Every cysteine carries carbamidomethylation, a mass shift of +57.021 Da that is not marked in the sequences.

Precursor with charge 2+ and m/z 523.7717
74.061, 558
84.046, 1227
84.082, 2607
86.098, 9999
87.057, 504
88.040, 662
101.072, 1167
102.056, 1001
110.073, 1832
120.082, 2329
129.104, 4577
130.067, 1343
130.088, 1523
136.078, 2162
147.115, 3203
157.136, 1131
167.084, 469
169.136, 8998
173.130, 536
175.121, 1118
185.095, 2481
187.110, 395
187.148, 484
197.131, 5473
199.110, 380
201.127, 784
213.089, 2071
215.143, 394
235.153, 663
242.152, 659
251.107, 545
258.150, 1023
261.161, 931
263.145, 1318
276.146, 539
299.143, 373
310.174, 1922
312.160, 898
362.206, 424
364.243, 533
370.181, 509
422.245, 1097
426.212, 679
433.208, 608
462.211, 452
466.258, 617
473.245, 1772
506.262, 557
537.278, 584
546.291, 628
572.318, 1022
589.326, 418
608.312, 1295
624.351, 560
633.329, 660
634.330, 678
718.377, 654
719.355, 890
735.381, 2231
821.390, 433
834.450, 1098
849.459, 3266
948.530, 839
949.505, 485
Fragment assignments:
y1 147.12
y3 473.25
y4 572.32
y5 735.38
y6 834.45
y7^2 466.26
b2 213.09
b3 312.16
y1-18 129.10
y1-17 130.09
b6-18 719.36
a1 88.04
a2 185.10
imm K-17 84.08
imm Y 136.08
Proposed peptide: DPVYVYYK (confidence 99%)
PTMs: none
Molecular formula: C52H71N9O14
Theoretical neutral mass: 1045.5120 Da
Mass error: +16.0 ppm
Matched intensity: 30%
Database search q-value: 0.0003
Organism: Homo sapiens
Precursor neutral mass: 1045.529 Da
Termini: one end was not made by the enzyme
Order taken from the database: none

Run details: Organism of origin: Homo sapiens. Conditions of this sample: strain: HK-2; material: cells; treatment: sodium oxalate. enzyme=trypsin. Spectra were acquired by HCD fragmentation; the instrument was Q Exactive.